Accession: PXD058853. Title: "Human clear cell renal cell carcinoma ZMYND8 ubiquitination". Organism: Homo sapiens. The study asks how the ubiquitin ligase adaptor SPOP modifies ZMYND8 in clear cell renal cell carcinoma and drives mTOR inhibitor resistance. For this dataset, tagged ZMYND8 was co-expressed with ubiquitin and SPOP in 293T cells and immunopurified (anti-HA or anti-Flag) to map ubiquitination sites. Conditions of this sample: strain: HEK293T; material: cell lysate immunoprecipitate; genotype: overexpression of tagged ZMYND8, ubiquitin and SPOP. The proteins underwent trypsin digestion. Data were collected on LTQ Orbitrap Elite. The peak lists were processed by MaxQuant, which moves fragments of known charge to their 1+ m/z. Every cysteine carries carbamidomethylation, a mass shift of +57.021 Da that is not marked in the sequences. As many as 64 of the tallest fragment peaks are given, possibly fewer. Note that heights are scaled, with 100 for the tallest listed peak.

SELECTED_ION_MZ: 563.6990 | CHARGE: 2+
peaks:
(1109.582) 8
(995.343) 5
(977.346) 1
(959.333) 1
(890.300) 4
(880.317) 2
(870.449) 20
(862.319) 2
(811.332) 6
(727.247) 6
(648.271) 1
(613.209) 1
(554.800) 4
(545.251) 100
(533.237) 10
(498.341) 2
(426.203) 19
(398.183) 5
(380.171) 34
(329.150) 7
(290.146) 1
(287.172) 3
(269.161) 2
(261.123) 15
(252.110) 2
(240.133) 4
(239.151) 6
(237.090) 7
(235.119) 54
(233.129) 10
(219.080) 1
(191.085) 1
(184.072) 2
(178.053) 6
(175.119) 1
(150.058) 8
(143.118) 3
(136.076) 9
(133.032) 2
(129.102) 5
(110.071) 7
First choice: GGHMDDGGYSM
Certainty: fairly confident, 85%
Modifications: none
Chemical formula: C44H63N13O18S2
Calculated mass: 1125.3855 Da
Explained intensity: 13%
Precursor neutral mass: 1125.383 Da
Residues the ladder does not order: G1-H3, M4-D6
Annotated peaks: 150.058 = y1, 237.090 = y2, 252.110 = b3, 613.209 = b6, 727.247 = b8, 890.300 = b9, 977.346 = b10, 219.080 = y2-H2O, 959.333 = b10-H2O, 862.319 = a9, 110.071 = H immonium, 136.076 = Y immonium